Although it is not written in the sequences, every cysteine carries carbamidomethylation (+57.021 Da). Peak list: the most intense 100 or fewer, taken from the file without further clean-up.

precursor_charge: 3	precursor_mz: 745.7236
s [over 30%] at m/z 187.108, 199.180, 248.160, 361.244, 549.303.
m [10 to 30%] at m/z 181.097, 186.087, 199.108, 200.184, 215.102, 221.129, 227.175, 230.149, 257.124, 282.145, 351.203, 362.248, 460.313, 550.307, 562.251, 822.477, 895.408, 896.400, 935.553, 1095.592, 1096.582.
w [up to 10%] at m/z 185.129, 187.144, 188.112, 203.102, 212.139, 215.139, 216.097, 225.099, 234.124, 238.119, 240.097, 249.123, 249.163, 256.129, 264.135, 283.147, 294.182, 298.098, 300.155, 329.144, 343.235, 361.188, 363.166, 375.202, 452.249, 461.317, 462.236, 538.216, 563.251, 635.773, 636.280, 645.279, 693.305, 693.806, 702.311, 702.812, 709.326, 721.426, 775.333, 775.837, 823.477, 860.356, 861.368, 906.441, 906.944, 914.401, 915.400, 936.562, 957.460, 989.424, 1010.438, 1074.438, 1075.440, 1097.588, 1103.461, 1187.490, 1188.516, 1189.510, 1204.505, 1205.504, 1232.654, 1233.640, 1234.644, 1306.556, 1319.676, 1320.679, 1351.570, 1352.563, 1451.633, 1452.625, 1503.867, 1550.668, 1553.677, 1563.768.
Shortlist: {"LIPTTFDQSHCITNFVLTK": "99%"}
Elemental formula: C101H159N25O30S
Backbone bonds with an ion: 10 of 18
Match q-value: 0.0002
Source protein: Paraflagellar rod component (LMXM_36_4230, E9ATK7)
Residues: 245-263
Protein's organism: Leishmania mexicana
Observed mass: 2234.149 Da
Order taken from the database: P3-Q8, N14-F15, T18-K19
Marked peaks: a2 (199.180), a2 M+1 (200.184), b2 (227.175), y2-H2O (230.149), y2 (248.160), y2 M+1 (249.163), PTT-H2O internal (282.145), PTT-H2O internal M+1 (283.147), PTT internal (300.155), y3-H2O (343.235), NFV internal (361.188), y3 (361.244), y3 M+1 (362.248), TNF internal (363.166), y4 (460.313), y4 M+1 (461.317), TNFV internal (462.236), PTTFD internal (562.251), PTTFD internal M+1 (563.251), y6 (721.426), y7 (822.477), y7 M+1 (823.477), y8 (935.553), y8 M+1 (936.562), y9 (1095.592), y10 (1232.654), y11 (1319.676), y11 M+1 (1320.679)

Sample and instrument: Species sampled: Leishmania mexicana MHOM/GT/2001/U1103. Conditions of this sample: strain: MHOM/GT/2001/U1103 Cas9 T7; material: flagellar skeletons (axonemes) of promastigotes; genotype: parental (Cas9 T7); extract: detergent- and salt-insoluble flagellar skeleton fraction. Digested with trypsin. The fragmentation method was HCD, and the measurements were made on Q Exactive.